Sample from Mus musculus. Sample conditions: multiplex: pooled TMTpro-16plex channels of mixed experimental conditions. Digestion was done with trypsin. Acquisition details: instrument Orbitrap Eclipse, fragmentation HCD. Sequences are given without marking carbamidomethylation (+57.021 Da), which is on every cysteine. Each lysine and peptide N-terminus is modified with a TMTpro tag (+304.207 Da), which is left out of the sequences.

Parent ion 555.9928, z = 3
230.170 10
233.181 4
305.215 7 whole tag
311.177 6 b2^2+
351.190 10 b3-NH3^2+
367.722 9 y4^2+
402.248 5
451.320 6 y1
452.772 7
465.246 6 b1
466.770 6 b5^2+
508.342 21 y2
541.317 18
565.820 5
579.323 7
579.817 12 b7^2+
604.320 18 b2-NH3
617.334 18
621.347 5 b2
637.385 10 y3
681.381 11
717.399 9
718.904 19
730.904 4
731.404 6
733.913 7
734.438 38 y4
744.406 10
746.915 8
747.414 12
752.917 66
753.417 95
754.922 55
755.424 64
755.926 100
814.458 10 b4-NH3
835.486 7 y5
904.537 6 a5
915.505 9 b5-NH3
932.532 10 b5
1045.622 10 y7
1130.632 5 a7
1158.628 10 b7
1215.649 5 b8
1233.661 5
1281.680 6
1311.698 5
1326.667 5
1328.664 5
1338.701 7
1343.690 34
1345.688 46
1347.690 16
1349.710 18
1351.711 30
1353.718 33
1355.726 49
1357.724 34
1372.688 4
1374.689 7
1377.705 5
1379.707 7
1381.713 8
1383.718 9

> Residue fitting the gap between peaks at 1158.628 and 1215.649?
They sit 57.021 apart, and that matches glycine (G) (residue mass 57.021).

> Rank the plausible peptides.
CRPLTPEGK
Assignment confidence: 99%

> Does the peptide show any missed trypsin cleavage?
Zero.

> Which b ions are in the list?
b1, b2, b5, b7 and b8.

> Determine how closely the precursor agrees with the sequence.
The theoretical value, m/z 555.9916, yields a relative error of +2.2 ppm.